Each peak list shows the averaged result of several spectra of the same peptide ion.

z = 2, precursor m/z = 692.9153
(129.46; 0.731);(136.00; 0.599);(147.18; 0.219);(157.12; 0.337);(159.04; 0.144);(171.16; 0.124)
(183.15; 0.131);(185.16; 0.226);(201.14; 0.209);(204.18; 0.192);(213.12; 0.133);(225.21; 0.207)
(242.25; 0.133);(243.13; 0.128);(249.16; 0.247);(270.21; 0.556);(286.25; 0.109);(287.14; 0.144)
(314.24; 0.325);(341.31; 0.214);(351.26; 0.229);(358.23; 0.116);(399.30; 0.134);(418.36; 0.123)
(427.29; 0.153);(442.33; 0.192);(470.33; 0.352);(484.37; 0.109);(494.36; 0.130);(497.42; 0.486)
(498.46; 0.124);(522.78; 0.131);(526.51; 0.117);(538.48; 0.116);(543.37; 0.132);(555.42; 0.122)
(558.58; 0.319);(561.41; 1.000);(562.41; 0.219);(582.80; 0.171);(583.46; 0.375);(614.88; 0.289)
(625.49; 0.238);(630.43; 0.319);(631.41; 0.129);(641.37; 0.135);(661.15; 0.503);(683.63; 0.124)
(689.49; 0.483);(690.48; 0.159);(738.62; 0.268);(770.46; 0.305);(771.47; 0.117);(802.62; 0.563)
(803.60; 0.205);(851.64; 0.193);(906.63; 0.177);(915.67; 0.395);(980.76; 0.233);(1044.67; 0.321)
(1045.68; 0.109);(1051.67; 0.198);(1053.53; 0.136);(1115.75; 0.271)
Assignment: GVLAEILKPIM[+15.9949]GK - high, 99%
Elemental formula: C63H113N15O17S
Theoretical neutral mass: 1383.8160 Da
Cleavages seen: 10 of 12
Fragment assignments: 147.18 (y1+); 157.12 (b2+); 204.18 (y2+); 242.25 (a3+); 270.21 (b3+); 341.31 (b4+); 351.26 (y3+); 442.33 (a5+); 470.33 (b5+); 543.37 (y5-H2O+); 555.42 (a6+); 558.58 (y10++); 561.41 (y5+); 562.41 (y5+ isotope); 583.46 (b6+); 689.49 (y6+); 690.48 (y6+ isotope); 802.62 (y7+); 803.60 (y7+ isotope); 915.67 (y8+); 1044.67 (y9+); 1045.68 (y9+ isotope); 1115.75 (y10+)

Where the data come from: The sample material stems from Zea mays. Precursor fragmentation: HCD. Fragment tolerance: 0.5 m/z.